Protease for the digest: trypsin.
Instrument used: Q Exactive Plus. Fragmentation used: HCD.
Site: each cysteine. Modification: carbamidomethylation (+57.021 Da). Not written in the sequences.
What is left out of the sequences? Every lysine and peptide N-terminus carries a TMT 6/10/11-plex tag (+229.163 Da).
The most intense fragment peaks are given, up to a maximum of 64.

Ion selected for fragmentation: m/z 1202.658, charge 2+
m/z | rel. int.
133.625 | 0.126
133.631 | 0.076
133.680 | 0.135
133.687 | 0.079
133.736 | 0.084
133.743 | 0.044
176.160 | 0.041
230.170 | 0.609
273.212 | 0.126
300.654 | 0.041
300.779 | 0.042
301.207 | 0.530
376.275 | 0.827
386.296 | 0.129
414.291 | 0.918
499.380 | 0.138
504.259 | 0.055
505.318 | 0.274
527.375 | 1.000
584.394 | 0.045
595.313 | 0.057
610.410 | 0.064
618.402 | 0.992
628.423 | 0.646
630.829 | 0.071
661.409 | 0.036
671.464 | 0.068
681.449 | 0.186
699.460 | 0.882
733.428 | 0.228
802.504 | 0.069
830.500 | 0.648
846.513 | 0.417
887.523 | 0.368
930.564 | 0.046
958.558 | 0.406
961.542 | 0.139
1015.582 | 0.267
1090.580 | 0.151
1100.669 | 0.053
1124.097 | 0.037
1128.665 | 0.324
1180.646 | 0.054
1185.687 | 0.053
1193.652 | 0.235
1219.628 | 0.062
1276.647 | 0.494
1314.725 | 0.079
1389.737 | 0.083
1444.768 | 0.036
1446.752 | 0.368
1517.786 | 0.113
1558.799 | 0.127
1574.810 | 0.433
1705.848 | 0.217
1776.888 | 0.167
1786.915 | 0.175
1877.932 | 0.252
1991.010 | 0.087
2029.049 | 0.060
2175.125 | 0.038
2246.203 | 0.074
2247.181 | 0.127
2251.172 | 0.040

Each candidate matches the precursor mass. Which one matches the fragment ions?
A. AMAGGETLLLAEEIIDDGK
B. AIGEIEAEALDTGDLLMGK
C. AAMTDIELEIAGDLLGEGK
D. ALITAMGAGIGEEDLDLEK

Option: D; peptide: ALITAMGAGIGEEDLDLEK. Count of matched b and y ions: 3 for A, 5 for B, 4 for C and 32 for D.

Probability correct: 99%
Assignments:
230.170	cleaved tag
273.212	a1
301.207	b1
376.275	y1
386.296	a2
414.291	b2
499.380	a3
505.318	y2
527.375	b3
610.410	b4-H2O
618.402	y3
628.423	b4
671.464	a5
681.449	b5-H2O
699.460	b5
733.428	y4
802.504	a6
830.500	b6
846.513	y5
887.523	b7
930.564	a8
958.558	b8
961.542	y6
1015.582	b9
1090.580	y7
1100.669	a10
1128.665	b10
1185.687	b11
1193.652	parent-H2O(2+)
1219.628	y8
1276.647	y9
1314.725	b12
1389.737	y10
1446.752	y11
1517.786	y12
1558.799	b14
1574.810	y13
1705.848	y14
1776.888	y15
1786.915	b16
1877.932	y16
1991.010	y17
2029.049	b18